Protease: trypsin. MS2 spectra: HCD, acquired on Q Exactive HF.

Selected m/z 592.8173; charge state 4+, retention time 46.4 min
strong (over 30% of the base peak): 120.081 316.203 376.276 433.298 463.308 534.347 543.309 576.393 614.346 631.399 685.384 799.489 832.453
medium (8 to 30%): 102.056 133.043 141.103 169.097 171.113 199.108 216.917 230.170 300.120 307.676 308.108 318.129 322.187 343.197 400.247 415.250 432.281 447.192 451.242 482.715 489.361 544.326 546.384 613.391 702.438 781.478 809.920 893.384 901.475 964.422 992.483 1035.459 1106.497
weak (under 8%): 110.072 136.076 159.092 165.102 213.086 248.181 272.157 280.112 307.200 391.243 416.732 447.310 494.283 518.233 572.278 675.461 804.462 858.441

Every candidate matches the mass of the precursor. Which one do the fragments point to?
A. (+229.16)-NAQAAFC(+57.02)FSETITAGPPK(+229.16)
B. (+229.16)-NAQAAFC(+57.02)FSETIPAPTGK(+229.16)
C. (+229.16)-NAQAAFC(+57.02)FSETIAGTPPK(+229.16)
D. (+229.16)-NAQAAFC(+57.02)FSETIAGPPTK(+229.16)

B, that is, (+229.16)-NAQAAFC(+57.02)FSETIPAPTGK(+229.16). Per candidate, the matched b and y ions number 9 for A, 14 for B, 9 for C and 9 for D.

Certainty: confident, 99%
Fragment ions:
  376.276 y1
  433.298 y2
  534.347 y3
  631.399 y4
  316.203 y4 2+
  702.438 y5
  799.489 y6
  400.247 y6 2+
  415.250 b2
  543.309 b3
  614.346 b4
  685.384 b5
  832.453 b6
  992.483 b7
  613.391 y4-H2O
  307.200 y4-H2O 2+
  781.478 y6-H2O
  391.243 y6-H2O 2+
  804.462 a6
  141.103 internal PA-CO
  169.097 internal PA
  171.113 internal PT-CO
  199.108 internal PT
  280.112 internal FC(+57.02)-CO
  300.120 internal SET-H2O
  308.108 internal FC(+57.02)
  318.129 internal SET
  102.056 imm(E)
  120.081 imm(F)
  133.043 imm(C(cam))
  230.170 cleaved tag